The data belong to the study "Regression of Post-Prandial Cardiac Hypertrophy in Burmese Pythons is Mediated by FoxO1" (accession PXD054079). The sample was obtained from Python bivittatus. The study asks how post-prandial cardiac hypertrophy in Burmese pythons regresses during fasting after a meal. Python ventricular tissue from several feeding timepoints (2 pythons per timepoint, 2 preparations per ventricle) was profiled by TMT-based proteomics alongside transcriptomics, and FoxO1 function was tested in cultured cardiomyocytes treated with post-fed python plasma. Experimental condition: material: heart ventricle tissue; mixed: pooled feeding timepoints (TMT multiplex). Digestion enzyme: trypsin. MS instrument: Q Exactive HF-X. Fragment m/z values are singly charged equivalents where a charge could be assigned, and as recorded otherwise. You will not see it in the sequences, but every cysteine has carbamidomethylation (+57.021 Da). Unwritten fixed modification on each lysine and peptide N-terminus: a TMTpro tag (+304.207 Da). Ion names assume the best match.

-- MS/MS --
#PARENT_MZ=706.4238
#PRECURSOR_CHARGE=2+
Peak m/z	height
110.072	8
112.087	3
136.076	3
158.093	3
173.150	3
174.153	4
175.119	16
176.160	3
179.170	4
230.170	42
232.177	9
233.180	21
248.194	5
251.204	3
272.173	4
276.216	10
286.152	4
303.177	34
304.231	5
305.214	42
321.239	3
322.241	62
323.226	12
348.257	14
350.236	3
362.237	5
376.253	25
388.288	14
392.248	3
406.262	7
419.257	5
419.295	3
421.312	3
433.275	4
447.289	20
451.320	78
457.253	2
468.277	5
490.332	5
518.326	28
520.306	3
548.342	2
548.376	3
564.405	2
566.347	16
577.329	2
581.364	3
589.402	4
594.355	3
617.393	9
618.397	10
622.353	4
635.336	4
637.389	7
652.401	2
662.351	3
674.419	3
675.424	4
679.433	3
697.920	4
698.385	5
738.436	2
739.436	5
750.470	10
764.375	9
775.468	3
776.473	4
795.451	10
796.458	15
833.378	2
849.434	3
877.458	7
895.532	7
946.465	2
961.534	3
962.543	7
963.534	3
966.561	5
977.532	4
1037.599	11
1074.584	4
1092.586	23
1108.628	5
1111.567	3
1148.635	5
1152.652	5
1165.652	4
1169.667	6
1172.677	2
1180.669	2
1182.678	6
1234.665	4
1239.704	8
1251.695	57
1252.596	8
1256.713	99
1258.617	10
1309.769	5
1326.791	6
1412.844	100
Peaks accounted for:
y(1) +K: 451.320
y(2) +N(deam): 566.347
y(3) +A: 637.389
y(4) +T: 738.436
y(5) +G: 795.451
b(1) +A: 376.253
b(2) +A: 447.289
b(3) +A: 518.326
b(4) +V: 617.393
b(5) +G: 674.419
b(6) +T: 775.468
b(8) +AN(deam): 961.534
y(2)-H2O: 548.342
a(1): 348.257
a(2): 419.295
a(3): 490.332
a(4): 589.402
parent-NH3^2+: 697.920
tag ion: 305.214
Peptide: AAAVGTAN(deam)K
How sure: 99%
PTMs: deamidation on N8
Explained intensity: 25%
Backbone bonds with an ion: 8 of 8
Protein match: Vinculin (VCL, A0A9F2N7E9)
Residues: 647-655
Taxon: Python bivittatus
Residues whose order the peaks leave open: none